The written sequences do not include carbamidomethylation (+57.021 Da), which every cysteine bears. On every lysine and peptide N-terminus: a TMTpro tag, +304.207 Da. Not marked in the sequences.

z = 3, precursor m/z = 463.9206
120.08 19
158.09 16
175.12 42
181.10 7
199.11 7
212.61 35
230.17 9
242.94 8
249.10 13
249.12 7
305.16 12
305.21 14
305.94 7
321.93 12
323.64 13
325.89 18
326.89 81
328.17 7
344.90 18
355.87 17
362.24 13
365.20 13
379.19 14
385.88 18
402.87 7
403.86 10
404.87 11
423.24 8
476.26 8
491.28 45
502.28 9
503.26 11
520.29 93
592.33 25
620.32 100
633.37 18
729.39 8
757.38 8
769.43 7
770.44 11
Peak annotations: 120.08: Imm-F, 158.09: y1-NH3, 175.12: y1, 181.10: int PT-H2O, 199.11: int PT, 249.12: int TF, 305.16: y2-NH3, 305.21: whole tag, 362.24: b1, 379.19: b4++, 423.24: y3, 491.28: b2, 502.28: y4-H2O, 503.26: y4-NH3, 520.29: y4, 592.33: a3, 620.32: b3, 633.37: y5, 729.39: a4, 757.38: b4, 770.44: y6
Hits:
- GEEHLPTFR: near certain, 99%
Calculated monoisotopic mass: 1388.7373 Da
Intensity explained: 61%
Bonds covered: 7 of 8
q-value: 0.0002
Organism: Rattus norvegicus
Measured neutral mass: 1388.740 Da

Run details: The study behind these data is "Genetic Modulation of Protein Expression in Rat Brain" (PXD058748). The biological material was derived from Rattus norvegicus. Sample details: material: whole brain. Protease: trypsin. Instrument: Orbitrap Fusion; fragmentation: HCD.